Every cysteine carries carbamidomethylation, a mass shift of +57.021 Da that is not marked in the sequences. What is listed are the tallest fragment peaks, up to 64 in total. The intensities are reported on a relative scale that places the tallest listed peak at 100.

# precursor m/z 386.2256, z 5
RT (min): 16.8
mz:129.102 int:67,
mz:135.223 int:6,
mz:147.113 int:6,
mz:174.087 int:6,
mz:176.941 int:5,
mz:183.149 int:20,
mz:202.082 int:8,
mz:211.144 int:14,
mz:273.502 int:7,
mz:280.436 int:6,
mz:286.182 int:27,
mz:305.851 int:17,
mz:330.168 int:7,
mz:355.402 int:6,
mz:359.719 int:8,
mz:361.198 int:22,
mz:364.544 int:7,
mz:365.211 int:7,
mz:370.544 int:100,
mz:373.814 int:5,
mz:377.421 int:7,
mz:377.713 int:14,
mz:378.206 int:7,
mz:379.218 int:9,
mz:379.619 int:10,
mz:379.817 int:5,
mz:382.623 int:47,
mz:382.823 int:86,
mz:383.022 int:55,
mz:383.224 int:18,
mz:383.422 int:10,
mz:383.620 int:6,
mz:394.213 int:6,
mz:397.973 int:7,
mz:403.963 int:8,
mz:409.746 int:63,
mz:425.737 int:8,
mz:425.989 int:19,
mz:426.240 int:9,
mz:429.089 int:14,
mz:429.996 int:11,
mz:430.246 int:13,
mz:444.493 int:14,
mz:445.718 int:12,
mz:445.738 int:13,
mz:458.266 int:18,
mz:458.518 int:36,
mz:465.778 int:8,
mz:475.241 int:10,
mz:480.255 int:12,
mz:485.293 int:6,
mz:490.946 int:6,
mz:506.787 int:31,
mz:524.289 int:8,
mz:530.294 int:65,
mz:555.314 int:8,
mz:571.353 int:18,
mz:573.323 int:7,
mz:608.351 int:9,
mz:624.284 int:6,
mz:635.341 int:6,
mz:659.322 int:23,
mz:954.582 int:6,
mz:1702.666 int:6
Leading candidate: PLKPRPEPPKKPSNWR
Reliability: 99%
Next best: none in contention
Modifications: none
Elemental formula: C89H143N27O21
Calculated monoisotopic mass: 1926.0952 Da
Precursor mass error: -1.8 ppm
Cleavages seen: 8 of 15
Species: Homo sapiens
Assigned peaks: y9+++ (370.544); precursor-NH3^5 (382.823); y13+++ (530.294); b7++ (409.746); precursor-NH3^5 iso1 (383.022); precursor-H2O^5 (382.623); y8++ (506.787); y5 (659.322); y2 (361.198); a2 (183.149); precursor-NH3^5 iso2 (383.224); b8+++ (305.851); b2 (211.144); internal PRPE (480.255); precursor-NH3^5 iso3 (383.422); y3 (475.241); internal SN (202.082); y9++ (555.314); b7+++ (273.502); y5++ (330.168); y6++ (394.213); internal SN-CO (174.087)

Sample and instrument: Derived from Homo sapiens. Sample conditions: clinical group: histologically normal; time: fetal; material: brain; extract: SDS-PAGE gel protein fractionation; method: gel fractionation, LTQ Orbitrap Velos; fraction: 19. The sample was digested using trypsin. Fragmented by HCD.